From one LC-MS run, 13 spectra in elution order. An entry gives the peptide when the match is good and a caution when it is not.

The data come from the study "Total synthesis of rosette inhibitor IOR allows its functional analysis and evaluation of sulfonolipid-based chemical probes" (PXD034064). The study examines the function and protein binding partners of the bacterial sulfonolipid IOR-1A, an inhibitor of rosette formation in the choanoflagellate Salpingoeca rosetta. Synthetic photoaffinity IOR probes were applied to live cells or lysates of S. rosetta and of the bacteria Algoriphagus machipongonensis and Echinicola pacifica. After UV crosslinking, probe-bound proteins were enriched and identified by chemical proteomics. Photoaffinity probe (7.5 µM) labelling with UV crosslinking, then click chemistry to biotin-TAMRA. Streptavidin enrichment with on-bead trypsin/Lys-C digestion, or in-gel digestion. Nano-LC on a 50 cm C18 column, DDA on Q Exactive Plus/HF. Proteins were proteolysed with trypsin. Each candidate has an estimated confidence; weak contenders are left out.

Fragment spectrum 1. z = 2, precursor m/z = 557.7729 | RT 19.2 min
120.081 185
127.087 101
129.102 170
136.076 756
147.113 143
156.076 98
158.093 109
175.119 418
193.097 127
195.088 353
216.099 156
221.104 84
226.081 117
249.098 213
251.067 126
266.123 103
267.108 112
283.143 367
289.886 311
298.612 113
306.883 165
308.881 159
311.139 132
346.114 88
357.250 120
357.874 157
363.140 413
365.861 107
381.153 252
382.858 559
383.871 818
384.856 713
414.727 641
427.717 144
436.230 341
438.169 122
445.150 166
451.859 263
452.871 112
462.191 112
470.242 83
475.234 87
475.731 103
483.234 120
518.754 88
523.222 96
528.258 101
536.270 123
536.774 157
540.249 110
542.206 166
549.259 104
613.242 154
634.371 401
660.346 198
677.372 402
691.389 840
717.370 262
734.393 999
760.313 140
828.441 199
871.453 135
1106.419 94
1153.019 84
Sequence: NEHGPFK(+43.01)SR (probable)
Chemical formula: C47H71N17O15
Matched intensity: 29%
Backbone bonds with an ion: 4 of 8
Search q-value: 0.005
Source protein: RNA-binding transcriptional accessory protein (GCM10007049_34510, A0A918Q9Z2)
Observed mass: 1113.531 Da
Peak labels:
* 734.393 = y6
* 175.119 = y1
* 363.140 = b3-H2O
* 677.372 = y5
* 436.230 = y7 2+
* 717.370 = y6-NH3
* 381.153 = b3
* 660.346 = y5-NH3
* 120.081 = F immonium
* 216.099 = a2
* 427.717 = y7-NH3 2+
* 871.453 = y7
* 438.169 = b4
* 226.081 = b2-H2O
* 158.093 = y1-NH3
* 549.259 = precursor-NH3 2+

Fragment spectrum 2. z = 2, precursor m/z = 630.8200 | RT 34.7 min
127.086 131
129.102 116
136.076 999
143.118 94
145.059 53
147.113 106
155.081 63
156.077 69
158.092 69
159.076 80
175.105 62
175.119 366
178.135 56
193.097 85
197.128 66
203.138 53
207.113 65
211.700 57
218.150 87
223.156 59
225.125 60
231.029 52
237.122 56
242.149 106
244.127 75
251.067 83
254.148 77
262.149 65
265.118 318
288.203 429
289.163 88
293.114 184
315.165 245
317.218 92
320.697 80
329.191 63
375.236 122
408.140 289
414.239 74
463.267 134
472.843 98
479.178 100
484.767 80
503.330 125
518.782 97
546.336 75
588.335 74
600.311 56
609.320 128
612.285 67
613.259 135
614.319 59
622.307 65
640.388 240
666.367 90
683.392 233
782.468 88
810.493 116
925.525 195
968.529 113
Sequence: YEDAVHK(+43.01)LSR (probable)
Chemical formula: C54H85N17O18
Matched intensity: 42%
Backbone bonds with an ion: 8 of 9
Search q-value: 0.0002
Source protein: Pyruvate carboxylase (PTSG_12562, F2UEH3)
Observed mass: 1259.625 Da
Peak labels:
* 136.076 = Y immonium
* 175.119 = y1
* 265.118 = a2
* 408.140 = b3
* 683.392 = y5
* 293.114 = b2
* 375.236 = y3
* 968.529 = y8
* 479.178 = b4
* 666.367 = y5-NH3
* 782.468 = y6
* 484.767 = y8 2+
* 546.336 = y4
* 158.092 = y1-NH3
* 622.307 = precursor-NH3 2+
* 262.149 = y2

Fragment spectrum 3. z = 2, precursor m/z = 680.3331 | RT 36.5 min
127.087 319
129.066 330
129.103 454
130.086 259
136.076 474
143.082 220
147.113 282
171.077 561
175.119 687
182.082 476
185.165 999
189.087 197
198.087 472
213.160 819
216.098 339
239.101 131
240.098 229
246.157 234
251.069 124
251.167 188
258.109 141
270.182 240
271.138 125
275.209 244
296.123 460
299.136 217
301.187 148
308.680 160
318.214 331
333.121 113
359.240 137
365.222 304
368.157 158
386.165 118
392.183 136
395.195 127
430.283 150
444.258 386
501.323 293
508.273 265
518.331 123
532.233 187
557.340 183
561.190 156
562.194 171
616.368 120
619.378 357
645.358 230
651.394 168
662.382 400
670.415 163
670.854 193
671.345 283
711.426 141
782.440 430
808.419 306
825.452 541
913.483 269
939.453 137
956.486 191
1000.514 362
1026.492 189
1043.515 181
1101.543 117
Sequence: AGSTSMYGSSLK(+43.01)K (probable)
Chemical formula: C56H94N16O21S
Matched intensity: 32%
Backbone bonds with an ion: 9 of 12
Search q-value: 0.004
Source protein: Zn-dependent peptidase (GCM10007049_28900, A0A918UUJ1)
Observed mass: 1358.652 Da
Peak labels:
* 825.452 = y7
* 136.076 = Y immonium
* 198.087 = b3-H2O
* 129.103 = y1-H2O
* 662.382 = y6
* 216.098 = b3
* 318.214 = y2
* 129.066 = b2
* 808.419 = y7-NH3
* 147.113 = y1
* 130.086 = y1-NH3
* 645.358 = y6-NH3
* 299.136 = b4-H2O
* 956.486 = y8
* 1026.492 = y9-NH3
* 1043.515 = y9
* 301.187 = y2-NH3
* 939.453 = y8-NH3
* 518.331 = y4
* 386.165 = b5-H2O

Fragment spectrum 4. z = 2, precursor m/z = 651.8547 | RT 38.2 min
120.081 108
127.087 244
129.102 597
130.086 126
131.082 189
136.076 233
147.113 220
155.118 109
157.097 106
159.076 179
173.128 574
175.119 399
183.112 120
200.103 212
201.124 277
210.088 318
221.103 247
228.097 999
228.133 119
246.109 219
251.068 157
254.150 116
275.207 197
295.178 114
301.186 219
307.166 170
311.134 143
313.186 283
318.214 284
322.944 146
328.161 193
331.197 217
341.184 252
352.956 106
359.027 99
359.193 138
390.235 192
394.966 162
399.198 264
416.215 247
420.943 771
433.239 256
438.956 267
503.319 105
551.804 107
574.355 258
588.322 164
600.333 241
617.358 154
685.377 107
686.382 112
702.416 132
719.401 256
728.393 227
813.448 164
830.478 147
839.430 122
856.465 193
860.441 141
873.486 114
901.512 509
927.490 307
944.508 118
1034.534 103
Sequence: no confident match
Observed mass: 1301.695 Da

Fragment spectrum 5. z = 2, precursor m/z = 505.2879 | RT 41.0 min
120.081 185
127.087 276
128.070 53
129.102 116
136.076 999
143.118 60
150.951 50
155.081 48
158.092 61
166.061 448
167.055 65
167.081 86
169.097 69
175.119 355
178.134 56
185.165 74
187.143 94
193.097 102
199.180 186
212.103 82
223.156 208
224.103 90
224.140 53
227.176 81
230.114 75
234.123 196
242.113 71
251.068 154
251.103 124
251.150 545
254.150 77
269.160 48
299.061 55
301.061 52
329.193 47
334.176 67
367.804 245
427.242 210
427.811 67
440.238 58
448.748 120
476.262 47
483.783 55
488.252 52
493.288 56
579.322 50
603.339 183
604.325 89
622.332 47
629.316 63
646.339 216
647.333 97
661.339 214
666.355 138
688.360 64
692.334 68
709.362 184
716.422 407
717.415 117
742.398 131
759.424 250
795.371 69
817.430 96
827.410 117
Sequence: IHLNWK(+43.01)R (probable)
Chemical formula: C46H72N16O10
Matched intensity: 24%
Backbone bonds with an ion: 4 of 6
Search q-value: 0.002
Source protein: Uncharacterized protein (GCM10007049_07570, A0A918UKZ3)
Observed mass: 1008.561 Da
Peak labels:
* 251.150 = b2
* 175.119 = y1
* 759.424 = y5
* 646.339 = y4
* 223.156 = a2
* 742.398 = y5-NH3
* 448.748 = y6 2+
* 647.333 = b5-NH3
* 629.316 = y4-NH3
* 158.092 = y1-NH3
* 440.238 = y6-NH3 2+
* 329.193 = y2-NH3

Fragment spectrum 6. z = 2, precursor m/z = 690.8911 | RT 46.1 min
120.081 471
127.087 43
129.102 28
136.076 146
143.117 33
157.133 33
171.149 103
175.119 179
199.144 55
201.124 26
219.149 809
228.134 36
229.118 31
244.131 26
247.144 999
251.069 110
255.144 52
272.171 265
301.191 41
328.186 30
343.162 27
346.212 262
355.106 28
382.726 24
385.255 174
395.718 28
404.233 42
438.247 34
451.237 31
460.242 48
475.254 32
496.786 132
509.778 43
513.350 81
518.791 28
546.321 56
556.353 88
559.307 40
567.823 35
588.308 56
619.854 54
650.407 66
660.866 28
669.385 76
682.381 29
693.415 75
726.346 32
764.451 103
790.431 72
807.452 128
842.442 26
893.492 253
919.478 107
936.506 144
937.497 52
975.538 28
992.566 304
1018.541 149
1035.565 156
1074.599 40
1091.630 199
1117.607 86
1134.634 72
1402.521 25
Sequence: VFVVENHK(+43.01)LPR (probable)
Chemical formula: C63H101N19O16
Matched intensity: 68%
Backbone bonds with an ion: 9 of 10
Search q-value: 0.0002
Source protein: Zn-dependent peptidase (GCM10007049_28900, A0A918UUJ1)
Observed mass: 1379.768 Da
Peak labels:
* 247.144 = b2
* 219.149 = a2
* 120.081 = F immonium
* 272.171 = y2
* 346.212 = b3
* 175.119 = y1
* 385.255 = y3
* 1035.565 = y8
* 1018.541 = y8-NH3
* 936.506 = y7
* 807.452 = y6
* 919.478 = y7-NH3
* 171.149 = internal VV-CO
* 556.353 = y4
* 1117.607 = y9-NH3
* 693.415 = y5
* 790.431 = y6-NH3
* 1134.634 = y9
* 199.144 = internal VV
* 255.144 = y2-NH3
* 460.242 = y7-NH3 2+
* 509.778 = y8-NH3 2+
* 404.233 = y6 2+
* 559.307 = y9-NH3 2+
* 567.823 = y9 2+
* 475.254 = internal FVVE
* 229.118 = internal VE
* 328.186 = internal VVE
* 682.381 = precursor-NH3 2+
* 395.718 = y6-NH3 2+
* 343.162 = internal VEN
* 201.124 = internal VE-CO

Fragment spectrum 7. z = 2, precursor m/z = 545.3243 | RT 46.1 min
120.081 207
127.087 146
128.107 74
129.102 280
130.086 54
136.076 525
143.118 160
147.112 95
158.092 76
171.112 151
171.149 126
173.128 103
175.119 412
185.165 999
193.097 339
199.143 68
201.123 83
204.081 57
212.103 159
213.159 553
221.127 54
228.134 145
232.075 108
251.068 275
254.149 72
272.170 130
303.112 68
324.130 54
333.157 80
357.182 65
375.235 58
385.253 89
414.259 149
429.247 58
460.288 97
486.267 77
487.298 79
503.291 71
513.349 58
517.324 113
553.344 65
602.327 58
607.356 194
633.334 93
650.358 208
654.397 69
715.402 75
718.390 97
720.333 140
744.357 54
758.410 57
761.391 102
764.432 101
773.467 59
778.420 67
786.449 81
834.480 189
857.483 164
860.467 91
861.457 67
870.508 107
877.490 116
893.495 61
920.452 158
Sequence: VIVQFGQK(+43.01)K (probable)
Chemical formula: C50H84N14O13
Matched intensity: 35%
Backbone bonds with an ion: 5 of 8
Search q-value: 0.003
Source protein: Replication restart protein PriA (priA, A0A918PXZ6)
Observed mass: 1088.634 Da
Peak labels:
* 185.165 = a2
* 213.159 = b2
* 129.102 = y1-H2O
* 650.358 = y5
* 120.081 = F immonium
* 877.490 = y7
* 761.391 = y6-NH3
* 147.112 = y1
* 633.334 = y5-NH3
* 860.467 = y7-NH3
* 333.157 = internal QFG
* 486.267 = y4-NH3
* 503.291 = y4
* 778.420 = y6
* 429.247 = y3-NH3
* 130.086 = y1-NH3

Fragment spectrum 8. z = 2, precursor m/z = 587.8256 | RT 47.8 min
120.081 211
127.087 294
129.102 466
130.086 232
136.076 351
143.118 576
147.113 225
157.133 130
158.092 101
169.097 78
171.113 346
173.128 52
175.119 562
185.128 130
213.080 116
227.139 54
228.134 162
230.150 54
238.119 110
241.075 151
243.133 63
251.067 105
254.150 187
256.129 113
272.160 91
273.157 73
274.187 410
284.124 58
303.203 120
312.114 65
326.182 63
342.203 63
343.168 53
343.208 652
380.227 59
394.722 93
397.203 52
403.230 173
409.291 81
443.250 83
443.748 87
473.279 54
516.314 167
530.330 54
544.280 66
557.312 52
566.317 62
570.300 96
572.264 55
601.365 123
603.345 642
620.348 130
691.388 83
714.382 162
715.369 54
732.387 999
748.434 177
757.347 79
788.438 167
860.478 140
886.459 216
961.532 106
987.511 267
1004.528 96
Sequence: IACHFANIGVK picked at isotope +2 (probable)
Source protein: 3-hydroxyacyl-CoA dehydrogenase (GCM10007049_11080, A0A918PRJ7)
Observed mass: 1173.637 Da (M+2 peak)
Peak labels:
* 129.102 = y1-H2O
* 130.086 = y1-NH3
* 147.113 = y1
* 120.081 = F immonium
* 748.434 = y7
* 185.128 = b2
* 157.133 = a2
* 601.365 = y6
* 303.203 = y3
* 443.748 = y8 2+ M+1
* 443.250 = y8 2+
* 757.347 = b7
* 572.264 = b5
* 530.330 = y5

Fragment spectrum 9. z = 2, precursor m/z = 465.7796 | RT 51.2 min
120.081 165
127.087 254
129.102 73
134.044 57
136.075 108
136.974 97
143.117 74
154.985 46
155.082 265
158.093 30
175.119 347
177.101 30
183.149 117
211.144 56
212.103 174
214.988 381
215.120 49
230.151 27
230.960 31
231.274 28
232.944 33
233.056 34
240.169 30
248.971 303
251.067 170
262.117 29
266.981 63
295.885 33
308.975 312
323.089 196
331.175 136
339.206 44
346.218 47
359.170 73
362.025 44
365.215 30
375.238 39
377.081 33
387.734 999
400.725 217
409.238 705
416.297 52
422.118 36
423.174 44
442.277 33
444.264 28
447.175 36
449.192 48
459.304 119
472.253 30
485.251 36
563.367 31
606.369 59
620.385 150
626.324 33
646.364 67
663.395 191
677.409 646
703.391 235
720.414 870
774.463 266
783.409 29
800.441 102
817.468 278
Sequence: IPGGFLK(+43.01)R (probable)
Chemical formula: C43H71N13O10
Matched intensity: 43%
Backbone bonds with an ion: 7 of 7
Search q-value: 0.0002
Observed mass: 929.545 Da
Peak labels:
* 720.414 = y6
* 409.238 = y7 2+
* 175.119 = y1
* 817.468 = y7
* 703.391 = y6-NH3
* 400.725 = y7-NH3 2+
* 663.395 = y5
* 212.103 = internal PGG
* 120.081 = F immonium
* 459.304 = y3
* 183.149 = a2
* 800.441 = y7-NH3
* 359.170 = internal PGGF
* 646.364 = y5-NH3
* 606.369 = y4
* 211.144 = b2
* 346.218 = y2
* 442.277 = y3-NH3
* 158.093 = y1-NH3
* 240.169 = a3
* 472.253 = b5
* 262.117 = internal GGF
* 444.264 = a5

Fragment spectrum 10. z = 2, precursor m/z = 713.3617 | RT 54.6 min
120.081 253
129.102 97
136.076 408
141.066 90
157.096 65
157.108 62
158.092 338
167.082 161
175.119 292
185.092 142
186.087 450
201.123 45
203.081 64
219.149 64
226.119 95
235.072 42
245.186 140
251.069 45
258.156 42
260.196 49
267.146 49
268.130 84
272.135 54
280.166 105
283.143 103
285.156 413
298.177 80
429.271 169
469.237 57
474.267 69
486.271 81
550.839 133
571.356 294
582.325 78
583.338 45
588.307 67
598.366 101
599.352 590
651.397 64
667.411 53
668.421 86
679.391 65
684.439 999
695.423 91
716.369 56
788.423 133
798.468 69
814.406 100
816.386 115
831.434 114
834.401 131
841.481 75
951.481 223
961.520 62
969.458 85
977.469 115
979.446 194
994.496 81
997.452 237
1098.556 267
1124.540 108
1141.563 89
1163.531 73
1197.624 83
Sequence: NAVFYGEK(+43.01)AIDR (likely)
Observed mass: 1424.709 Da
Peak labels:
* 186.087 = b2
* 285.156 = b3
* 136.076 = Y immonium
* 158.092 = a2
* 175.119 = y1
* 120.081 = F immonium
* 977.469 = y8-NH3
* 831.434 = y7
* 1124.540 = y9-NH3
* 814.406 = y7-NH3
* 1141.563 = y9
* 268.130 = b3-NH3
* 994.496 = y8
* 474.267 = y4
* 157.108 = y1-H2O
* 272.135 = y2-H2O
* 267.146 = b3-H2O

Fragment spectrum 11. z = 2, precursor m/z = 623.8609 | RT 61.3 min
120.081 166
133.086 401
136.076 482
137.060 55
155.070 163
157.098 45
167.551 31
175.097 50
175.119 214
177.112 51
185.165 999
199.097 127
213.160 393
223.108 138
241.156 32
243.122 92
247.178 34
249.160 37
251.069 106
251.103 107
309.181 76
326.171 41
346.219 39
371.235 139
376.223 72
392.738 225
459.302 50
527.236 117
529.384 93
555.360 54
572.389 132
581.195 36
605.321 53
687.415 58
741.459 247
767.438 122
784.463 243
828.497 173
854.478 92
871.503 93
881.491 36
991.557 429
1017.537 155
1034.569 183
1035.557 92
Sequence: VIYSPDLLK(+43.01)R (probable)
Chemical formula: C57H95N15O16
Matched intensity: 57%
Backbone bonds with an ion: 8 of 9
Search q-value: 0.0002
Source protein: Aminopeptidase (PTSG_02947, F2U3T3)
Observed mass: 1245.707 Da
Peak labels:
* 185.165 = a2
* 136.076 = Y immonium
* 213.160 = b2
* 784.463 = y6
* 392.738 = y6 2+
* 175.119 = y1
* 1034.569 = y8
* 1017.537 = y8-NH3
* 223.108 = internal YS-CO
* 572.389 = y4
* 767.438 = y6-NH3
* 251.103 = internal YS
* 871.503 = y7
* 854.478 = y7-NH3
* 376.223 = b3
* 687.415 = y5
* 555.360 = y4-NH3
* 459.302 = y3
* 326.171 = internal PDL
* 346.219 = y2

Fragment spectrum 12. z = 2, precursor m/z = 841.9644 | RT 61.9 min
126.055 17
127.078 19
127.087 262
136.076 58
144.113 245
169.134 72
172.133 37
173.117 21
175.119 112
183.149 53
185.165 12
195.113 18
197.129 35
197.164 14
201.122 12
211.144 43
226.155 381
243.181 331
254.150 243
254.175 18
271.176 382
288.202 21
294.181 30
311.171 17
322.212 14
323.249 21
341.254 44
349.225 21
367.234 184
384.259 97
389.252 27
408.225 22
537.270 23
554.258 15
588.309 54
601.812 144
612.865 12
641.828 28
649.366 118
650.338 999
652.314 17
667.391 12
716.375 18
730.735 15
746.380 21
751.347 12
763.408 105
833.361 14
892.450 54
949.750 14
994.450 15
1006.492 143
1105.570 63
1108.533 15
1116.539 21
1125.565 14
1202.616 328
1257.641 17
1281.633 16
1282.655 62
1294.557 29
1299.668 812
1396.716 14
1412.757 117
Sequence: K(+43.01)VLPPVNENPYTIR (probable)
Chemical formula: C76H123N21O22
Matched intensity: 81%
Backbone bonds with an ion: 11 of 13
Source protein: Polyribonucleotide nucleotidyltransferase (pnp, A0A918UKU3)
Observed mass: 1681.914 Da
Peak labels:
* 650.338 = y11 2+
* 1299.668 = y11
* 271.176 = b2
* 243.181 = a2
* 1202.616 = y10
* 144.113 = a1
* 254.150 = b2-NH3
* 367.234 = b3-NH3
* 601.812 = y10 2+
* 1006.492 = y8
* 649.366 = y5
* 1412.757 = y12
* 175.119 = y1
* 763.408 = y6
* 384.259 = b3
* 169.134 = internal PV-CO
* 1105.570 = y9
* 1282.655 = y11-NH3
* 136.076 = Y immonium
* 892.450 = y7
* 183.149 = internal LP-CO
* 211.144 = internal LP
* 197.129 = internal PV
* 294.181 = internal PPV
* 641.828 = y11-NH3 2+
* 389.252 = y3
* 537.270 = internal PPVNE
* 408.225 = internal PPVN
* 746.380 = y6-NH3
* 288.202 = y2
* 195.113 = internal PP
* 311.171 = internal PVN
* 554.258 = internal PVNEN

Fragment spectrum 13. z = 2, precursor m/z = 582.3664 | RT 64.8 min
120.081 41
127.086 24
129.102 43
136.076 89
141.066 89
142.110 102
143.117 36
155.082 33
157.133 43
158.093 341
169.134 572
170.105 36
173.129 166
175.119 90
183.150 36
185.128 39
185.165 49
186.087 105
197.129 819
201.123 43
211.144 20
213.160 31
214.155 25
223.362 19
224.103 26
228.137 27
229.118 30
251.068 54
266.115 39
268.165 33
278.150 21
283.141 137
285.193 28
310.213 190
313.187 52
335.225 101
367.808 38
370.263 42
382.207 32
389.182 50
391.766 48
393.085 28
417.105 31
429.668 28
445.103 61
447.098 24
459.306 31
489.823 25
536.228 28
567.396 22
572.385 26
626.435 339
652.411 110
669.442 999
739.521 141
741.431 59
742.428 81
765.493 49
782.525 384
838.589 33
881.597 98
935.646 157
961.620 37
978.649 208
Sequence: NAPVLPIK(+43.01)IR (probable)
Chemical formula: C53H94N16O13
Matched intensity: 68%
Backbone bonds with an ion: 7 of 9
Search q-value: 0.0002
Source protein: Nucleolar GTP-binding protein 1 (PTSG_03333, F2U4V6)
Observed mass: 1162.718 Da
Peak labels:
* 669.442 = y5
* 197.129 = internal PV
* 169.134 = internal PV-CO
* 782.525 = y6
* 158.093 = a2
* 978.649 = y8
* 310.213 = internal PVL
* 283.141 = b3
* 652.411 = y5-NH3
* 186.087 = b2
* 335.225 = y5 2+
* 881.597 = y7
* 175.119 = y1
* 765.493 = y6-NH3
* 185.165 = internal VL-CO
* 391.766 = y6 2+
* 266.115 = b3-NH3
* 961.620 = y8-NH3
* 183.150 = internal LP-CO
* 268.165 = internal APV
* 382.207 = b4
* 459.306 = y3
* 213.160 = internal VL
* 285.193 = internal IK(+43.01)
* 572.385 = y4
* 489.823 = y8 2+
* 211.144 = internal LP